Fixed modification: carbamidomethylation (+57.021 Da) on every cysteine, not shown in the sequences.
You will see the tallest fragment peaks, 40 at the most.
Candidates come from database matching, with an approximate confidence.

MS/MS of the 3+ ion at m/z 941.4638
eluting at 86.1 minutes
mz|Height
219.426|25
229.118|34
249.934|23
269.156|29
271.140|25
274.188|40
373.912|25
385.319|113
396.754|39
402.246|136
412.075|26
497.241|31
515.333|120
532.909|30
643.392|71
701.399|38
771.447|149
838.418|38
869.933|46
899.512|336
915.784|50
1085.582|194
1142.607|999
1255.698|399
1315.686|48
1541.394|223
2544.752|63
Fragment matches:
- y9, 1142.607
- y10, 1255.698
- y7, 899.512
- y8, 1085.582
- y6, 771.447
- y3, 402.246
- y4, 515.333
- y5, 643.392
- y2, 274.188
- int EV, 229.118
- int NGV, 271.140
Assignment: FSSVDEVMMAAENGVIGWQQQIQVR
P(correct): 0.90
Close rivals: none in contention
Modified residues: none
Elemental formula: C122H192N34O39S2
Calculated monoisotopic mass: 2821.3527 Da
Error: +6.0 ppm
Intensity explained: 75%
Protein match: DNA-directed RNA polymerase subunit beta' (rpoC, A0AAE6M8H3)
Order not shown by the fragments: F1-V15, V24-R25

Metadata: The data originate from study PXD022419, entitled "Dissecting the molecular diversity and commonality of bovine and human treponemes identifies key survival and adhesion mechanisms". Sample details: organism: Treponema phagedenis; material: cell pellet. Protease: trypsin. Instrument: Q Exactive.